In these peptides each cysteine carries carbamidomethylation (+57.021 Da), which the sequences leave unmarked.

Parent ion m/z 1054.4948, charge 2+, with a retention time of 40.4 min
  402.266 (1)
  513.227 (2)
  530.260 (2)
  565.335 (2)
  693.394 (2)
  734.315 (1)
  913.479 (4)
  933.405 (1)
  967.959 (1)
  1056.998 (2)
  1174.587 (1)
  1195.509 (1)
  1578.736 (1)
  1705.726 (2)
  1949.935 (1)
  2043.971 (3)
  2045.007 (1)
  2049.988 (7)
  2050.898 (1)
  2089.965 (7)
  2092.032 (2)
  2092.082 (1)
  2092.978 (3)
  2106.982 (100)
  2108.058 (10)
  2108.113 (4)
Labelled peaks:
ion	m/z
y8	913.479
y5	565.335
y6	693.394
b6	530.260
b6-NH3	513.227
y10	1174.587
b8	734.315
y14	1578.736
y4	402.266
y18	1949.935
b12	1195.509
Suggested sequence: GTGSNLGM(ox)EANFGYQYALAK, probability 0.90
Formula: C92H138N24O31S
Calculated monoisotopic mass: 2106.9681 Da
Precursor mass error: +3.3 ppm
Intensity explained: 11%
Bonds covered: 8 of 19
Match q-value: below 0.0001
From protein: Uncharacterized protein (D1631_16505, A0A3M7TJF5)
Protein positions: 148-167
Precursor neutral mass: 2106.975 Da

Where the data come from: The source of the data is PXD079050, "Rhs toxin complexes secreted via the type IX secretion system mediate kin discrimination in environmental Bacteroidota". The sample under study is from Chryseobacterium nematophagum. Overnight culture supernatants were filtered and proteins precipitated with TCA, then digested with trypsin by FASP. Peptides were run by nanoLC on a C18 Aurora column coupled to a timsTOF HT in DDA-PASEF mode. Sample details: material: culture supernatant (secreted proteins); time: overnight culture; extract: TCA precipitation. The enzyme used for digestion was trypsin. Mass spectrometer used: timsTOF HT.